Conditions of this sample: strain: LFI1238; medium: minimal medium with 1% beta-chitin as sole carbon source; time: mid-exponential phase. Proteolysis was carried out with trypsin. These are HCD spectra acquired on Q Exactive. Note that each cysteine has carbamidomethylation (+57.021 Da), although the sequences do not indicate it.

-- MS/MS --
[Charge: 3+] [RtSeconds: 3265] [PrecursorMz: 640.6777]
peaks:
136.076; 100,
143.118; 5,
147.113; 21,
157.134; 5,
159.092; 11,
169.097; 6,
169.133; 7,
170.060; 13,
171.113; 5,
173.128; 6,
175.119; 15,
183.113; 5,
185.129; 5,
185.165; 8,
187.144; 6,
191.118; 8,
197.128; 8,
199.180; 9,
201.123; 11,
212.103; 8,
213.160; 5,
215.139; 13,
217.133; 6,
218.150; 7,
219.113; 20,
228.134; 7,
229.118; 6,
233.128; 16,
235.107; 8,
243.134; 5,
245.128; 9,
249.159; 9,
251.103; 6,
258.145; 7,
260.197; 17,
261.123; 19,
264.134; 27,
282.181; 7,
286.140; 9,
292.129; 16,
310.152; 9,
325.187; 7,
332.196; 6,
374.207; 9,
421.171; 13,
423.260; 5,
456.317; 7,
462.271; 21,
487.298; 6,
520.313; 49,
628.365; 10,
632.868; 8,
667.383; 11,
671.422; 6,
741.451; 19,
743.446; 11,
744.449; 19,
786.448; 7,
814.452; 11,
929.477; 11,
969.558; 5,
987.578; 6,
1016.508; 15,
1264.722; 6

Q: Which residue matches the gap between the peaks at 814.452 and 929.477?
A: Gap of 115.025 observed, consistent with residue mass 115.027 for aspartate (D).

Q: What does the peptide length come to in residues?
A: A total of 16 residues.

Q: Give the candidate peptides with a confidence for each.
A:
1. KTIIN(+0.98)GLYSDFFPYLK	95%

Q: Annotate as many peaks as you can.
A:
136.08,Imm-Y
147.11,y1
260.20,y2
286.14,int(IN(+0.98)G)
374.21,int(PYL)
423.26,y3
456.32,b4
520.31,y4
628.37,b6
667.38,y5
741.45,b7
814.45,y6
929.48,y7
1016.51,y8

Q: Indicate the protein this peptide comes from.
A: Iron ion ABC transporter, periplasmic component (VSAL_p320_27, B6ET68), residues 72 to 87.

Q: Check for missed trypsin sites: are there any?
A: missed=1; after K1.